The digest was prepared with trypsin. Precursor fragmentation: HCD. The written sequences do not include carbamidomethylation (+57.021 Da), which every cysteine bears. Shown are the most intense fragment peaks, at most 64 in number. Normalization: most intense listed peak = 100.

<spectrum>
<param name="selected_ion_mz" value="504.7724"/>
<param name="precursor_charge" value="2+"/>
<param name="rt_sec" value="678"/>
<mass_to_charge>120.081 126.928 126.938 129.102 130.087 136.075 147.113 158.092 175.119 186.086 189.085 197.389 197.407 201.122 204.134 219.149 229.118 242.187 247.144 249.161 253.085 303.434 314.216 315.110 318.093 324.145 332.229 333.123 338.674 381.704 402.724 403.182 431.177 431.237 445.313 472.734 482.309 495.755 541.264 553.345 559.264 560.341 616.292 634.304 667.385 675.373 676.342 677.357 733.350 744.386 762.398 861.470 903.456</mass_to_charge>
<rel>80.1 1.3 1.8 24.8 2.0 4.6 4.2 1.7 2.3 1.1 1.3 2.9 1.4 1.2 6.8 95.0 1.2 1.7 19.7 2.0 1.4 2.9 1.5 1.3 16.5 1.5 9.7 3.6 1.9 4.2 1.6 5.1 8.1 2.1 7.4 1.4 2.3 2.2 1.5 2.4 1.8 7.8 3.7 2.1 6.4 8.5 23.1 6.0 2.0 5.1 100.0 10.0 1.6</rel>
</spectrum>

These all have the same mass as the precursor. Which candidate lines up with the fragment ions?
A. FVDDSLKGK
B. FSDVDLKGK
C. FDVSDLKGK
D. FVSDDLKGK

D = FVSDDLKGK. b and y ions matched to peaks: 9 for A, 7 for B, 7 for C and 11 for D.

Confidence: confident
Assigned peaks: [(147.113, "y1 +K"), (204.134, "y2 +G"), (332.229, "y3 +K"), (445.313, "y4 +L"), (560.341, "y5 +D"), (675.373, "y6 +D"), (762.398, "y7 +S"), (381.704, "y7²⁺"), (861.470, "y8 +V"), (431.237, "y8²⁺"), (247.144, "b2 +FV"), (129.102, "y1-H2O"), (130.087, "y1-NH3"), (314.216, "y3-H2O"), (744.386, "y7-H2O"), (219.149, "a2"), (201.122, "int. DL-CO"), (229.118, "int. DL"), (242.187, "int. LK"), (318.093, "int. SDD"), (431.177, "int. SDDL"), (120.081, "Imm-F")]